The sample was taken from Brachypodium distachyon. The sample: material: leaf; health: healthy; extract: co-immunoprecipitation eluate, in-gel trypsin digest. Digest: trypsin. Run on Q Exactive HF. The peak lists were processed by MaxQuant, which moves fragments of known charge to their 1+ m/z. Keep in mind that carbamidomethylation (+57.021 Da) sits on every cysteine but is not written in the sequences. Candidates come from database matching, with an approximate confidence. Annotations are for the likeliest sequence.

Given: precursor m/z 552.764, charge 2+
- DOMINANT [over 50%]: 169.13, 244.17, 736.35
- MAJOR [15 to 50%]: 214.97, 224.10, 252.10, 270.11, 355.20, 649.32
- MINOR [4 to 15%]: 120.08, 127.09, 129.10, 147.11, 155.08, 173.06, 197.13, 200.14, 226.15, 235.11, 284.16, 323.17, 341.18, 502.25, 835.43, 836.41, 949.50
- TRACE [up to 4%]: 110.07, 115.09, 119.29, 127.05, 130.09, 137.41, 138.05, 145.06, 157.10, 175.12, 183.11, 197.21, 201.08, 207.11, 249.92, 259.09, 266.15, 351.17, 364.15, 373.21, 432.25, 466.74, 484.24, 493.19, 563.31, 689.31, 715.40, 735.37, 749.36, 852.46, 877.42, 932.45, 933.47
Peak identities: 147.11 [y1] | 244.17 [y2] | 373.21 [y3] | 502.25 [y4] | 649.32 [y5] | 736.35 [y6] | 835.43 [y7] | 466.74 [y8++] | 173.06 [b2] | 270.11 [b3] | 129.10 [y1-H2O] | 130.09 [y1-NH3] | 226.15 [y2-H2O] | 355.20 [y3-H2O] | 484.24 [y4-H2O] | 252.10 [b3-H2O] | 351.17 [b4-H2O] | 145.06 [a2] | 127.09 [internal GP-CO] | 155.08 [internal GP] | 169.13 [internal PV-CO] | 197.13 [internal PV] | 207.11 [internal SF-CO] | 235.11 [internal SF] | 259.09 [internal EQ[+0.9840]] | 266.15 [internal PVS-H2O] | 284.16 [internal PVS] | 341.18 [internal GPVS] | 364.15 [internal SFE] | 493.19 [internal SFEQ[+0.9840]] | 120.08 [immonium F]
Leading candidate: DGPVSFEQ[+0.9840]PK, probability 99%
Modified residues: deamidation on Q8
Formula: C49H73N11O18
Calculated mass: 1103.5135 Da
Backbone bonds with an ion: 8 of 9
Protein match: Ribulose bisphosphate carboxylase/oxygenase activase, chloroplastic (LOC100836073, I1IJ15)
Stretches of unproven order: D1-G2